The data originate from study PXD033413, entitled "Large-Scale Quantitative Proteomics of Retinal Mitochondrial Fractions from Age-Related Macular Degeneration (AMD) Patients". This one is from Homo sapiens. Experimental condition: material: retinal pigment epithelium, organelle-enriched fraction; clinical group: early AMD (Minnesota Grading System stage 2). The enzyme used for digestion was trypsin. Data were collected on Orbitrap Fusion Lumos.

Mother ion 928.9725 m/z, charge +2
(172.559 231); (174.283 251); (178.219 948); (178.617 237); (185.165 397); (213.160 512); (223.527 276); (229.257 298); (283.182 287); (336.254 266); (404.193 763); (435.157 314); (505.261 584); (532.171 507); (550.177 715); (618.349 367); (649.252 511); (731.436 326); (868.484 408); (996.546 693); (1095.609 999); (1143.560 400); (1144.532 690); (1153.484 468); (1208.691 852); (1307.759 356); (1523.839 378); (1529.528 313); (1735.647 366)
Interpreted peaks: {"505.261": "y4", "618.349": "y5", "731.436": "y6", "868.484": "y7", "996.546": "y8", "1095.609": "y9", "1208.691": "y10", "1307.759": "y11", "1523.839": "y13", "435.157": "b4", "550.177": "b5", "649.252": "b6", "532.171": "b5-H2O", "185.165": "internal-VI-CO", "213.160": "internal-VI"}
Candidates, best first: {"DSMTDVIVQHLITEQK": 0.99}
Theoretical neutral mass: 1855.9350 Da
Precursor error: -2.4 ppm
Explained intensity: 58%
Protein: Intraflagellar transport protein 122 homolog (IFT122, Q9HBG6)
Residues: 367-382
Observed mass: 1855.930 Da
Order not fixed by the main ion series: D1-M3, T13-K16